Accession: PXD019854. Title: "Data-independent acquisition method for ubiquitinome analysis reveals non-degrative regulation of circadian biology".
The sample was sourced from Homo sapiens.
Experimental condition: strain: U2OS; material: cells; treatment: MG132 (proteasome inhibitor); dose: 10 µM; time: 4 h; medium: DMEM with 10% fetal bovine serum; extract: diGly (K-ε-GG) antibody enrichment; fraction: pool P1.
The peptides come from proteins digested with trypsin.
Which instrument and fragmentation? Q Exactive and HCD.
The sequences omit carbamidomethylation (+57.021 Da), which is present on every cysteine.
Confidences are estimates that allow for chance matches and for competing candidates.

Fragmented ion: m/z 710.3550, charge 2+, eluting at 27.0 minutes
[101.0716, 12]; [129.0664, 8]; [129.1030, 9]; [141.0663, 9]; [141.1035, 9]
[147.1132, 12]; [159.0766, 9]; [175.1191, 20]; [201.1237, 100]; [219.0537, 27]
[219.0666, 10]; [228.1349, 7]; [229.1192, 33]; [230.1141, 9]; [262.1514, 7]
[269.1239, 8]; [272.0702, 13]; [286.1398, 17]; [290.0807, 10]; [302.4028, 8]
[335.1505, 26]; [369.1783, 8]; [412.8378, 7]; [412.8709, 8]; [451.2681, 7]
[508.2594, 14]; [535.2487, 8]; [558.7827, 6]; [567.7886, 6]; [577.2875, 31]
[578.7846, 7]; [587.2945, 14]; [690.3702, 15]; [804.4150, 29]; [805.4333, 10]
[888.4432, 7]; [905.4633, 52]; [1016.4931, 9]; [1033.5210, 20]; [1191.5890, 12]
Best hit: DIGTQTNLK(+114.04)CR - very strong, 99%
Mods: a diglycine remnant of ubiquitin on K9
Calculated mass: 1418.6936 Da
Cleavages seen: 9 of 10
Protein match: Centrosome-associated protein ALMS1 (ALMS1, Q8TCU4)
Organism: Homo sapiens
Peak assignments: 101.07 Imm-Q; 141.07 internal-GT-H2O; 159.08 internal-GT; 175.12 y1; 201.12 a2; 228.13 internal-NL; 229.12 b2; 230.11 internal-TQ; 286.14 b3; 335.15 y2; 369.18 b4-H2O; 508.26 y7-H2O²⁺; 558.78 y8-H2O²⁺; 567.79 y8²⁺; 577.29 y3; 587.29 y9-H2O²⁺; 690.37 y4; 804.42 y5; 888.44 y6-NH3; 905.46 y6; 1016.49 y7-NH3; 1033.52 y7; 1191.59 y9